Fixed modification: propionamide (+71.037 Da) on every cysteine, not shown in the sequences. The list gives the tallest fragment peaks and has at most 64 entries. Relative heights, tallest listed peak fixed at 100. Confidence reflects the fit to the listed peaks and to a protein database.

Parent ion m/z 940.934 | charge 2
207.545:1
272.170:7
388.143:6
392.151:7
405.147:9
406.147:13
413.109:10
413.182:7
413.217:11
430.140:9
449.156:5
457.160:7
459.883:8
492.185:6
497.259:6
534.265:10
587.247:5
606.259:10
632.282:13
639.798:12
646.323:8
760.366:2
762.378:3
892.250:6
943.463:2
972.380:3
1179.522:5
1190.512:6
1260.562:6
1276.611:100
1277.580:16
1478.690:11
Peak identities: 272.170 [y2 +PR] | 646.323 [y5 +PYN] | 760.366 [y6 +N] | 1276.611 [y10] | 405.147 [b3 +[Acetyl]-M[Oxidation]NT] | 492.185 [b4 +S] | 587.247 [b5-18]
Likeliest peptide: [Acetyl]-M[Oxidation]NTSIPYQQNPYNPR
ID confidence: good
Chemical formula: C81H121N23O27S; Calculated monoisotopic mass: 1879.8523 Da; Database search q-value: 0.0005; Source protein: Actin-binding LIM protein 3 (ABLIM3, O94929); Precursor neutral mass: 1879.853 Da; Stretches of unproven order: M1-T3, P6-Q9, P11-N13, P14-R15

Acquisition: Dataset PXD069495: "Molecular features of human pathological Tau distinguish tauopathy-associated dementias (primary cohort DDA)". The biological source of the sample is Homo sapiens. Proteolytic enzyme: trypsin. Run on timsTOF Pro.